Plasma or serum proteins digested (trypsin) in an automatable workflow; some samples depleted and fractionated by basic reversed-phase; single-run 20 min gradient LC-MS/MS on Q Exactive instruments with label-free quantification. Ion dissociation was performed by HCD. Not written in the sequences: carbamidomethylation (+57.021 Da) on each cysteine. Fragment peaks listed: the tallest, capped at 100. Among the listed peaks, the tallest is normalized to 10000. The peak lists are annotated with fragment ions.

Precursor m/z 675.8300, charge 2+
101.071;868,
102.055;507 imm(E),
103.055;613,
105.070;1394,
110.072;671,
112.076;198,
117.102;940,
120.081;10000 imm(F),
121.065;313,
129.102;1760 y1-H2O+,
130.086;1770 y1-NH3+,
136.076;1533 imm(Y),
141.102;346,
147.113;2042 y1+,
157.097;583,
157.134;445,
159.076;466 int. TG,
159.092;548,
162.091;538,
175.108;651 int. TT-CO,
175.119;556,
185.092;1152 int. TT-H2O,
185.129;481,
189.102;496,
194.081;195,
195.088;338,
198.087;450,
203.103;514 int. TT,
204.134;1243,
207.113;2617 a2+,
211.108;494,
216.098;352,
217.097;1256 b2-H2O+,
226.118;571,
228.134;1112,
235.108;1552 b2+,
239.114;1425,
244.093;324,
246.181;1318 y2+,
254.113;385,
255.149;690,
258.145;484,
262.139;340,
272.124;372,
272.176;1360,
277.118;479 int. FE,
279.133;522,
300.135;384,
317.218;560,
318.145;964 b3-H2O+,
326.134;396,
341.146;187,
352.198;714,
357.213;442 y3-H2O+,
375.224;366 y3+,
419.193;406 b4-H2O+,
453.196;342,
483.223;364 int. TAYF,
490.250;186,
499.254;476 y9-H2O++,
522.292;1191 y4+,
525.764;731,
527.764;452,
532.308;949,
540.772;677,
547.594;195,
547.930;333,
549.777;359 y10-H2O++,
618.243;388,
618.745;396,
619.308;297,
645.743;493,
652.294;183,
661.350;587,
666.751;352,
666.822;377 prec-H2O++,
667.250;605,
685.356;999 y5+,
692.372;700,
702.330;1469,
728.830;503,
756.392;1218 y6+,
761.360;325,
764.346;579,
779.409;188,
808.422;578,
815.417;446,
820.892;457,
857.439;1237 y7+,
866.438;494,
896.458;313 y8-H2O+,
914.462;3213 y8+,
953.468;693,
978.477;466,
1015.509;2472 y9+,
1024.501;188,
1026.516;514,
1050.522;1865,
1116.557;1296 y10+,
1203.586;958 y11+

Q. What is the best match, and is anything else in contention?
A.
1) FSTTGTAYFEVK: 99%

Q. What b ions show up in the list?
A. b2.

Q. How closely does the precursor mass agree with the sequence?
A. We calculate m/z 675.8324, so the error is -3.6 ppm.

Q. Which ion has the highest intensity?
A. That's imm(F) at m/z 120.081, in other words the immonium ion of phenylalanine.